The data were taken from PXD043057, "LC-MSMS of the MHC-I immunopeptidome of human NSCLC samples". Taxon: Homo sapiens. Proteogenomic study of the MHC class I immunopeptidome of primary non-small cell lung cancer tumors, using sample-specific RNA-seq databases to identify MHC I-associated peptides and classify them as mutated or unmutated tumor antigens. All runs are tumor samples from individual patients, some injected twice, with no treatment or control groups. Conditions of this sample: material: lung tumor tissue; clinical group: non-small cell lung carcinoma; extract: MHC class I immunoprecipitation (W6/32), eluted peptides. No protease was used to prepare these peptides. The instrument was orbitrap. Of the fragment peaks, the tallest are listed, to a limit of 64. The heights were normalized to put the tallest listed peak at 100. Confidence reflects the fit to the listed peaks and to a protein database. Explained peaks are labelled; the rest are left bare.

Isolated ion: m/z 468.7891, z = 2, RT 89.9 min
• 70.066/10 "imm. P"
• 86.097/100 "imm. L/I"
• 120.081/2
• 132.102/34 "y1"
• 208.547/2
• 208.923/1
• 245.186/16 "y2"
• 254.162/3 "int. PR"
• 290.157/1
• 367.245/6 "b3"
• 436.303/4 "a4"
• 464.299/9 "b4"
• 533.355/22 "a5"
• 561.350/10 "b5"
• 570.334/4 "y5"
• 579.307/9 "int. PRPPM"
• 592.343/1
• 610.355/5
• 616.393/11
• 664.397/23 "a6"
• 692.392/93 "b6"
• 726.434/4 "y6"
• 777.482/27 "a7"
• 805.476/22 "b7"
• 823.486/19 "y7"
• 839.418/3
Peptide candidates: {"LPRPPMLL": "very strong, 99%"}
PTMs: none
Elemental formula: C44H77N11O9S
Mass error: +1.1 ppm
Bonds covered: 7 of 7
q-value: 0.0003
Protein: Beta-hexosaminidase subunit beta (HEXB, P07686)
Taxon: Homo sapiens
Neutral mass: 935.564 Da
Residues whose order the peaks leave open: none